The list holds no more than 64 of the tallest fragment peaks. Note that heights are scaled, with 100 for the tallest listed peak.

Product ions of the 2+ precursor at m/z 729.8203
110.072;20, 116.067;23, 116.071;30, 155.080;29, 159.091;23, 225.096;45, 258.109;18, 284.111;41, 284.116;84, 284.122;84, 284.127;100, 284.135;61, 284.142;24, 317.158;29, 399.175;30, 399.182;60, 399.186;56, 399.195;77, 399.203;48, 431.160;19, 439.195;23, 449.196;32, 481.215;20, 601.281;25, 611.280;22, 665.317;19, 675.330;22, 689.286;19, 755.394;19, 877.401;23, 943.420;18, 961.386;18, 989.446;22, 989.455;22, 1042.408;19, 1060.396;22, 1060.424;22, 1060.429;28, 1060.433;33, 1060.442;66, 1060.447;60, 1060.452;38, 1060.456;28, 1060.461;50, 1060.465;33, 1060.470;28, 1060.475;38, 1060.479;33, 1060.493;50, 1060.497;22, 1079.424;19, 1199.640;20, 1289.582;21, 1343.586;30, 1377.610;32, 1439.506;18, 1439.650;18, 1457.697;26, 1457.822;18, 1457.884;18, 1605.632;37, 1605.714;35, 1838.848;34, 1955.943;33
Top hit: SHVDYSNWAPGEP (prob. 0.99)
Formula: C65H87N17O22 | Matched intensity: 19% | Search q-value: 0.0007 | Observed mass: 1457.626 Da | Order not shown by the fragments: S1-H2, V3-D4, Y5-S6, N7-A9, P10-E12
Fragment ions:
116.07 y1
399.19 y4
225.10 b2
439.20 b4
689.29 b6
1060.45 b9
1343.59 b12
284.12 y3-H2O
1042.41 b9-H2O
110.07 Imm-H
159.09 Imm-W

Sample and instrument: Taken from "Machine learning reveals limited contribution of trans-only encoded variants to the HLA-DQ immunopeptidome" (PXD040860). Organism(s): Homo sapiens. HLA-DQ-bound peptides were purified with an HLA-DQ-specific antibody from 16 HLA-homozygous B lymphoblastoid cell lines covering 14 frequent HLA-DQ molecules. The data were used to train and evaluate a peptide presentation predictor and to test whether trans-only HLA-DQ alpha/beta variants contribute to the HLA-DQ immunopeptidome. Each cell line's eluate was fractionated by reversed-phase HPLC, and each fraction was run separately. Conditions of this sample: run type: fraction series; strain: IHW09031; material: HLA-homozygous B lymphoblastoid cells; medium: RPMI with 15% fetal bovine serum and sodium pyruvate; extract: HLA-DQ-bound peptides (SPVL3 antibody affinity eluate); fraction: RP-HPLC fraction 20. A protease was not used on the sample before the peptides were measured. Recorded on TripleTOF 5600.